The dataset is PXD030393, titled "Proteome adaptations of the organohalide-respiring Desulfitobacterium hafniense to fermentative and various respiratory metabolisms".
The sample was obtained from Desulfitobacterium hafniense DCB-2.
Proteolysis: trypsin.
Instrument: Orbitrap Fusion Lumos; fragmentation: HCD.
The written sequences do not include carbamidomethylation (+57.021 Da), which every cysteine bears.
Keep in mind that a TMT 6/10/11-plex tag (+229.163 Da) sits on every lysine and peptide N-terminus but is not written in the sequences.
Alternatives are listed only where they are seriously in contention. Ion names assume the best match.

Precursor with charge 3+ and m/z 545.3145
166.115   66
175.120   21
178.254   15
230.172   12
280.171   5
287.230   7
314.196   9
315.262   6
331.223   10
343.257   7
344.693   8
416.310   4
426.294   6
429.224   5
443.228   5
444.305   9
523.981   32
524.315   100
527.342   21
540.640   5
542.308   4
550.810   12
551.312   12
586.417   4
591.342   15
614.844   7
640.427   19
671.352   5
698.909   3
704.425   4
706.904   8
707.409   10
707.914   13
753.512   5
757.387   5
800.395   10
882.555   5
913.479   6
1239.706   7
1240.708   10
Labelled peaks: y2 2+ at 166.115 | prec-CH4SO 3+ at 523.981 | y1 at 175.120 | b3-CH4SO at 527.342 | b4-CH4SO at 640.427 | b3 at 591.342 | tag ion at 230.172 | y6-NH3 at 800.395 | b9-CH4SO 13C at 1240.708 | y2 at 331.223 | b2 at 444.305 | y2-NH3 at 314.196 | y5 2+ at 344.693 | b1 at 343.257 | b9-CH4SO at 1239.706 | a1 at 315.262 | b2-H2O at 426.294 | y7-NH3 at 913.479 | y5-NH3 at 671.352 | b5-CH4SO at 753.512 | y3-NH3 at 429.224 | y4 2+ at 280.171 | b6-CH4SO at 882.555 | b4 at 704.425 | y4-NH3 at 542.308 | a2 at 416.310
Suggested sequence: ITM[Oxidation]IIEEIDRR (prob. 99%)
Modifications: oxidation on M3
Bonds covered: 8 of 10
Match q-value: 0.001
Measured neutral mass: 1632.922 Da
Order taken from the database: I5-E6, I8-D9